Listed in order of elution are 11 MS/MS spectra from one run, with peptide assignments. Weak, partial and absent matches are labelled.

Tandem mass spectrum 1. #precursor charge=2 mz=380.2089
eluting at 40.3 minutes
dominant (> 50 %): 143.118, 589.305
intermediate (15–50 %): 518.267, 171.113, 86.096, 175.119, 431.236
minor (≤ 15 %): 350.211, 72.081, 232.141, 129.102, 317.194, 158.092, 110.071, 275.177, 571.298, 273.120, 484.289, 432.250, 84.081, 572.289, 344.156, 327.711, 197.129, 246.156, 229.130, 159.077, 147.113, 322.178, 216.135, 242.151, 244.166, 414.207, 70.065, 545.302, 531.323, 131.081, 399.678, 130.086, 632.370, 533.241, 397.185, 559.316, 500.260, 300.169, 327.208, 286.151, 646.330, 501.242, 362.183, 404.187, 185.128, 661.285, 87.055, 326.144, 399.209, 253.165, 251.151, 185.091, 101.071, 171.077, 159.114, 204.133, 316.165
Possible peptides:
1. GLASNAAR (fairly confident, 95%)
Mods: none
Cleavages seen: 6 of 7
Measured neutral mass: 758.403 Da
Marked peaks: 86.096 immonium L/I, 87.055 immonium N, 131.081 int AS-CO, 143.118 a2, 158.092 y1-NH3, 159.077 int AS, 171.113 b2, 175.119 y1, 185.128 int LA, 229.130 y2-NH3, 242.151 b3, 246.156 y2, 273.120 int ASN, 286.151 y6-H2O++, 300.169 y3-NH3, 317.194 y3, 344.156 int ASNA, 414.207 y4-NH3, 431.236 y4, 500.260 y5-H2O, 501.242 y5-NH3, 518.267 y5, 571.298 y6-H2O, 589.305 y6

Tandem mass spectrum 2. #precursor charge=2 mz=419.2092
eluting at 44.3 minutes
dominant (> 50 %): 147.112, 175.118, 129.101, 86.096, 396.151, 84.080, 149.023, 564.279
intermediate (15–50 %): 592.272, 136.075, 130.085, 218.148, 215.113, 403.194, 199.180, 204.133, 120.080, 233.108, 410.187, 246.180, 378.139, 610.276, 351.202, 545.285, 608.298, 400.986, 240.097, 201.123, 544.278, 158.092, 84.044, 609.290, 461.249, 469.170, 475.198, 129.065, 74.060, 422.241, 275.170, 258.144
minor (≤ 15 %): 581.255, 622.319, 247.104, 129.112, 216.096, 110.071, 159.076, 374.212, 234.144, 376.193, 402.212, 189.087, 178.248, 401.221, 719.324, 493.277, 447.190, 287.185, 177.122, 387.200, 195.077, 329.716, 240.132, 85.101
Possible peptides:
1. TNEAFQK (fairly confident, 90%)
Mods: none
Cleavages seen: 5 of 6
Measured neutral mass: 836.404 Da
Marked peaks: 74.060 a1, 84.044 immonium E-H2O, 84.080 immonium K-NH3, 120.080 immonium F, 129.101 y1-H2O, 130.085 y1-NH3, 147.112 y1, 216.096 b2, 258.144 y2-NH3, 275.170 y2, 422.241 y3, 493.277 y4, 622.319 y5, 719.324 y6-NH3

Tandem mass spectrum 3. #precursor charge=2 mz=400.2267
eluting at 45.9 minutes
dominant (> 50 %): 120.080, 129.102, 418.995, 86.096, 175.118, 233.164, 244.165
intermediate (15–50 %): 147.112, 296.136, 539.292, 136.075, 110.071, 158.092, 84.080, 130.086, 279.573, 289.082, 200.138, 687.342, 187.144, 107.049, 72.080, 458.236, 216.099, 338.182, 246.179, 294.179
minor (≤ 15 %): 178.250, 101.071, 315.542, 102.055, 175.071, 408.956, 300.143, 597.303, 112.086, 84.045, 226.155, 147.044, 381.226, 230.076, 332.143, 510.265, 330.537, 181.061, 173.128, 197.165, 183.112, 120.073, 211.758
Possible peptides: no peptide assigned
Measured neutral mass: 798.439 Da

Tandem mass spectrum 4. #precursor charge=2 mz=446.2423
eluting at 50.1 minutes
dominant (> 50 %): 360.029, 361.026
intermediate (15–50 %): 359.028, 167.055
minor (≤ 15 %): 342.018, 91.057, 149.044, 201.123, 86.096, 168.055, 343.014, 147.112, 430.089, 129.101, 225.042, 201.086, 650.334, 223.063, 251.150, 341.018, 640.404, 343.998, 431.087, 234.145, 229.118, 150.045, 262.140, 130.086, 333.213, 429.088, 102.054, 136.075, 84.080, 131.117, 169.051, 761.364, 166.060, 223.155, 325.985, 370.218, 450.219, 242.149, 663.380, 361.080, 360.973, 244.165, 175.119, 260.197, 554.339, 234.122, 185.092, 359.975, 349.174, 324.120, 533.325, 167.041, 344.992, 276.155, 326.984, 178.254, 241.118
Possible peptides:
1. LQSITSDK (leaning, 80%)
Measured neutral mass: 890.470 Da
Marked peaks: 84.080 immonium K-NH3, 86.096 immonium L/I, 129.101 y1-H2O, 130.086 y1-NH3, 147.112 y1, 242.149 b2, 262.140 y2, 349.174 y3, 450.219 y4, 650.334 y6, 761.364 y7-NH3

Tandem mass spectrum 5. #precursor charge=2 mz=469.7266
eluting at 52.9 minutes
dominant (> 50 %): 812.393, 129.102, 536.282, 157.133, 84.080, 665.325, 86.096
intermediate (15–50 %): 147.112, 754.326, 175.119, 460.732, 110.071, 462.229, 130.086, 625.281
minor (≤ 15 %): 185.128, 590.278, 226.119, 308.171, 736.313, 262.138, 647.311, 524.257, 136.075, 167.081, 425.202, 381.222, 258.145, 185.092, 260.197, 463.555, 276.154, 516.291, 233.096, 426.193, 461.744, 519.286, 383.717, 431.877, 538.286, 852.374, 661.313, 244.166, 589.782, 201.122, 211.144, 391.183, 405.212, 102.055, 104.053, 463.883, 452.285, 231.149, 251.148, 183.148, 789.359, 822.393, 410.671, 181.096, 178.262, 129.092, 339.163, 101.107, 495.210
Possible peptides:
1. AIEYADEK (fairly confident, 85%)
Mods: none
Cleavages seen: 5 of 7
Measured neutral mass: 937.439 Da
Marked peaks: 84.080 immonium K-NH3, 86.096 immonium L/I, 101.107 immonium K, 102.055 immonium E, 129.102 y1-H2O, 130.086 y1-NH3, 136.075 immonium Y, 147.112 y1, 157.133 a2, 185.128 b2, 258.145 y2-H2O, 276.154 y2, 391.183 y3, 425.202 y7-H2O++, 625.281 y5, 736.313 y6-H2O, 754.326 y6

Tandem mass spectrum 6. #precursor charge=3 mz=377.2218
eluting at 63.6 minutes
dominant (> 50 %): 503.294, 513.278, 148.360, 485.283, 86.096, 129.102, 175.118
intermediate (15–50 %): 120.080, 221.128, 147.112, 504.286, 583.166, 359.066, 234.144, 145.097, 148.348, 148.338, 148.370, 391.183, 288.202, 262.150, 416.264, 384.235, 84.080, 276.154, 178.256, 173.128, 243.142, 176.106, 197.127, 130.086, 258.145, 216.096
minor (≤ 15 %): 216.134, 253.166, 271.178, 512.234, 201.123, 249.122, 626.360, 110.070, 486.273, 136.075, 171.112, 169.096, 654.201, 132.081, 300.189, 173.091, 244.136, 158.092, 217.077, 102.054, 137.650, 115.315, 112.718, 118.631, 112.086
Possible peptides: unknown
Measured neutral mass: 1128.644 Da

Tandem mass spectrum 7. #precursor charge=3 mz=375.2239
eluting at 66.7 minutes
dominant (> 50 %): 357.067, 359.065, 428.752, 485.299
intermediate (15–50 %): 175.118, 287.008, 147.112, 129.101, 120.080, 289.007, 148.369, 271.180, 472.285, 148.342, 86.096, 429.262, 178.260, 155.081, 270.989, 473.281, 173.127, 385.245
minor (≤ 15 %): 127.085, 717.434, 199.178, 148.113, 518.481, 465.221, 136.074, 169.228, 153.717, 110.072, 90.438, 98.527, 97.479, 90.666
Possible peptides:
1. GPISIDRPIR (leaning, 75%)
Measured neutral mass: 1122.650 Da
Marked peaks: 86.096 immonium L/I, 127.085 a2, 155.081 b2, 175.118 y1, 271.180 y4++, 428.752 y7++, 485.299 y8++

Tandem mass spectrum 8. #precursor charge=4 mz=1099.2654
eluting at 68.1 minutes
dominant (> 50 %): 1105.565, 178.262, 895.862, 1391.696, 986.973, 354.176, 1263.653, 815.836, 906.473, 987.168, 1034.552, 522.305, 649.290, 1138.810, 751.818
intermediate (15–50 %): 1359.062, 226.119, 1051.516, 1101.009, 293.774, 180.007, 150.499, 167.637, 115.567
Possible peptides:
1. M(ox)NIHHSSQYNSADQPQQPQPQTQQNVQSAAQQQQSFLR (tentative, 60%)
Measured neutral mass: 4393.032 Da
Marked peaks: 354.176 int QPQ, 522.305 y4, 649.290 b5, 906.473 y7, 1034.552 y8, 1105.565 y9, 1263.653 y11, 1391.696 y12

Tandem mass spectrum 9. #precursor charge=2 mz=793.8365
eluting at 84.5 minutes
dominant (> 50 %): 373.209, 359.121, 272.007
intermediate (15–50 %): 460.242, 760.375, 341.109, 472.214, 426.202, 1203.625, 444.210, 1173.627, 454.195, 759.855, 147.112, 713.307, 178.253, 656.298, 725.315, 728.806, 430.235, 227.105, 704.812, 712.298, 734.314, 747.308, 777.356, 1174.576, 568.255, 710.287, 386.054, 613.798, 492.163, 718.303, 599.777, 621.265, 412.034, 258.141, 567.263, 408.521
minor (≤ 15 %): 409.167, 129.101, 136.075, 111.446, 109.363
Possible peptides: unassigned
Measured neutral mass: 1585.658 Da

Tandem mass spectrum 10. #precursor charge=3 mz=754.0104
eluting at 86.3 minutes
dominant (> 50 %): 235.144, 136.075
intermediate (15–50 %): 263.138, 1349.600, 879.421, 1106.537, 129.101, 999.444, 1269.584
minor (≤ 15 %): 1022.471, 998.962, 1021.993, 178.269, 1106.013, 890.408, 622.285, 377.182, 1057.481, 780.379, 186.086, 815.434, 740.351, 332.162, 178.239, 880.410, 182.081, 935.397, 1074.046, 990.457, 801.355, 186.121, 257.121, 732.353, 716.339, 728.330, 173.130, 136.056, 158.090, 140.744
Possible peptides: none found
Measured neutral mass: 2259.009 Da

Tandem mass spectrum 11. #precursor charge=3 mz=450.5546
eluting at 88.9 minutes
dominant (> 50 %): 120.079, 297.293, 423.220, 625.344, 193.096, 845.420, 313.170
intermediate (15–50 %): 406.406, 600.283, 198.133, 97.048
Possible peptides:
1. EDFIGYALHER (doubtful, 35%)
Measured neutral mass: 1348.642 Da
Marked peaks: 120.079 immonium F, 313.170 y5++, 423.220 y7++, 625.344 y5, 845.420 y7

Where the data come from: Yeast (Saccharomyces cerevisiae) strains expressing HA-tagged Tom40 or a Tom40-18 variant were compared with a pdr5-deletion strain carrying the empty p426-ADH vector, four replicates each. The design likely probes proteins associated with the mitochondrial outer membrane translocase Tom40. Sample details: organism: Saccharomyces cerevisiae. Proteins were proteolysed with trypsin. Fragmentation: HCD.